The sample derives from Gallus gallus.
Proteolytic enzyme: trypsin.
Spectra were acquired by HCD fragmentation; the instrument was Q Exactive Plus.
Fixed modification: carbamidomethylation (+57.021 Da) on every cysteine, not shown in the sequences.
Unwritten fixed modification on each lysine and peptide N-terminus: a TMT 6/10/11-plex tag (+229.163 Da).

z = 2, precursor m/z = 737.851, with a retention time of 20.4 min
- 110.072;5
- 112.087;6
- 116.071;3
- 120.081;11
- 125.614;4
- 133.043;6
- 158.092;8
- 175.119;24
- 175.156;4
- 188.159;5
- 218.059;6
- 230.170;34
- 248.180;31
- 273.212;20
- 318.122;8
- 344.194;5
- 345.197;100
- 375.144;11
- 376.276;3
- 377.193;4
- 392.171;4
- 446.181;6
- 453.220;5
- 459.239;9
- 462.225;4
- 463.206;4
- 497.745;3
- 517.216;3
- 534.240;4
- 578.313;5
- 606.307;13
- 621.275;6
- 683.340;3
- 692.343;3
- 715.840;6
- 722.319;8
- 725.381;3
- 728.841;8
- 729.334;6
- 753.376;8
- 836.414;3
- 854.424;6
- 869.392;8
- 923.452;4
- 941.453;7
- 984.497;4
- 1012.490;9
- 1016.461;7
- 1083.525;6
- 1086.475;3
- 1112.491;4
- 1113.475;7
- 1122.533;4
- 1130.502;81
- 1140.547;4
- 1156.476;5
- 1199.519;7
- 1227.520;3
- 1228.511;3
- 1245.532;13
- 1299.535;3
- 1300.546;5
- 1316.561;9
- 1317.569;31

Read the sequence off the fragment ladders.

Converting the precursor at m/z 737.851 (2+) to neutral mass gives 1473.687 Da.

From the C-terminus, the y series, with water plus one proton (19.018) as its origin:
y1 175.119: +156.101 = R
y3 392.171: +217.052 = a gap that may be C(+57.02) + G (this step gives no order)
y4 463.206: +71.035 = A
y5 534.240: +71.034 = A
y6 621.275: +87.035 = S
y7 722.319: +101.044 = T
y8 869.392: +147.073 = F
y9 1016.461: +147.069 = F
y10 1130.502: +114.041 = N
Remainder from the last y ion to MH+: 344.19 = maybe D, after taking off the terminal +229.16

b series, read from the N-terminus, beginning at a proton (1.007):
b1 345.197: +344.190 = maybe D, after taking off the terminal +229.16
b2 459.239: +114.042 = N
b3 606.307: +147.068 = F
b4 753.376: +147.069 = F
b5 854.424: +101.048 = T
b6 941.453: +87.029 = S
b7 1012.490: +71.037 = A
b8 1083.525: +71.035 = A
b9 1140.547: +57.022 = G
From the last b ion up to MH+ less water: 316.14 = a gap that may be C(+57.02) + R (this step gives no order)

Between the cleavages of b 1140.547 and y 175.119, by the precursor mass: 160.04 = C(+57.02)

From these steps alone: (344.190 Da)NFFTSAAGCR.

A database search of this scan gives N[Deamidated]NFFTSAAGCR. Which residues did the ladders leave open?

[TMT6plex]-N[Deamidated] accounts for the 344.190 gap (calc. 344.190).
Its calculated mass is 1473.687 Da, and the precursor gives 1473.687.

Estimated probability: 99%
Peak identities: y1 175.119; y3 392.171; y4 463.206; y5 534.240; y6 621.275; y7 722.319; y8 869.392; y9 1016.461; y10 1130.502; b1 345.197; b2 459.239; b3 606.307; b4 753.376; b5 854.424; b6 941.453; b7 1012.490; b8 1083.525; b9 1140.547; y1-NH3 158.092; y2-NH3 318.122; y3-NH3 375.144; y4-NH3 446.181; y5-NH3 517.216; y10-H2O 1112.491; y10-NH3 1113.475; b5-H2O 836.414; b6-H2O 923.452; b9-H2O 1122.533; a3 578.313; a4 725.381; a7 984.497; precursor-H2O++ 728.841; precursor-NH3++ 729.334; GC internal 218.059; immonium R-NH3 112.087; immonium F 120.081; immonium C(cam) 133.043; whole tag 230.170